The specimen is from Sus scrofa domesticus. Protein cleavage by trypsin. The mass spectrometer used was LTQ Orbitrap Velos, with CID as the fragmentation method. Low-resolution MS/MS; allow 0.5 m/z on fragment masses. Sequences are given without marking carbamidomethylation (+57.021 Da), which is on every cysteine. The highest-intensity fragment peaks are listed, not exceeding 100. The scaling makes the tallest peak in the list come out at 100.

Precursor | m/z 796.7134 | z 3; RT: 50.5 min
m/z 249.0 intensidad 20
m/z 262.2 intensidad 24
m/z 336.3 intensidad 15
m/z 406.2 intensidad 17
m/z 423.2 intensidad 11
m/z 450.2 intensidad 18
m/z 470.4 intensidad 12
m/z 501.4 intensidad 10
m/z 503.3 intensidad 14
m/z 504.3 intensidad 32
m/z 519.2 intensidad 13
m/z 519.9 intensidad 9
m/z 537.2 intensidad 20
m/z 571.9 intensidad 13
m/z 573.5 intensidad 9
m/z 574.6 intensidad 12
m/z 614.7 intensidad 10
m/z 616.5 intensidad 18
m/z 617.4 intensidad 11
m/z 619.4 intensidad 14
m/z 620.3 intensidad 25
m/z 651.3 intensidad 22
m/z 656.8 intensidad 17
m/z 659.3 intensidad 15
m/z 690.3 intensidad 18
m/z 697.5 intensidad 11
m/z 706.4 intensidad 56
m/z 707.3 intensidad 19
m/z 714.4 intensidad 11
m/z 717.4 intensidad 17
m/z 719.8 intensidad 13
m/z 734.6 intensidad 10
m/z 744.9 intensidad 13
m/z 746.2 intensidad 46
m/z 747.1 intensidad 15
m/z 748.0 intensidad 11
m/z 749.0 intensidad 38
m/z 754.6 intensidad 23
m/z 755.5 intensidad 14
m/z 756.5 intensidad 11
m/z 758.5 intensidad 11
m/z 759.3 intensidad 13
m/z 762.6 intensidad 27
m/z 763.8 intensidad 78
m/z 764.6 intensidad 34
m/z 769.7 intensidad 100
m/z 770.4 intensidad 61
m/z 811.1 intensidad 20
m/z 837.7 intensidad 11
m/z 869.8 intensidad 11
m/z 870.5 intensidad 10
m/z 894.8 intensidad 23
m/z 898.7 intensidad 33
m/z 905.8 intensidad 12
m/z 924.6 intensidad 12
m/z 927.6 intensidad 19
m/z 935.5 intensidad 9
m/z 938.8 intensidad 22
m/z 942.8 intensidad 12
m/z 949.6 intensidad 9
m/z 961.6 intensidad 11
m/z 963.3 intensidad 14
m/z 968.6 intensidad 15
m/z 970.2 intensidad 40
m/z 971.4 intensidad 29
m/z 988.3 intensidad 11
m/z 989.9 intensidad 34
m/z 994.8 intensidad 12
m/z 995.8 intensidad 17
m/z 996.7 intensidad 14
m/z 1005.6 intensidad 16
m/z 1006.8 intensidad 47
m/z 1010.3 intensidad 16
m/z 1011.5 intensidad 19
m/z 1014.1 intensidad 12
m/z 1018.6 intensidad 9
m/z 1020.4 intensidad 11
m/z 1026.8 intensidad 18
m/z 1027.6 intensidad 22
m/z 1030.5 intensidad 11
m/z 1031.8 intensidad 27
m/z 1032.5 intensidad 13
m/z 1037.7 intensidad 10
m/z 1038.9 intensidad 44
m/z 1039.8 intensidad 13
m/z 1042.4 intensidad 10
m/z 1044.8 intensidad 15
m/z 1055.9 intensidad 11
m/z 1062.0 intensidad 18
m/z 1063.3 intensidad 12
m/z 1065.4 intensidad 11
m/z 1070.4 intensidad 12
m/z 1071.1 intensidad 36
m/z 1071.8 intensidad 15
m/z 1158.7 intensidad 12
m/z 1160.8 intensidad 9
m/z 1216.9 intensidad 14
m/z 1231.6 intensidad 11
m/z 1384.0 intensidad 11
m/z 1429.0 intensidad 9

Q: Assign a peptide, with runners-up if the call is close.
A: (-17.03)-QHSNSNM(+15.99)VIM(+15.99)LIGNKSDLESR (confidence 99%)

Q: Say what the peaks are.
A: 706.4 (y6), 746.2 (y13++), 970.2 (y17++), 504.3 (y4), 262.2 (y2), 651.3 (b6), 537.2 (b5), 249.0 (b2), 707.3 (y6 M+1), 616.5 (y11++), 450.2 (b4), 1005.6 (y9), 336.3 (b3), 619.4 (y5), 519.2 (b5-H2O), 1231.6 (y11), 869.8 (y15++)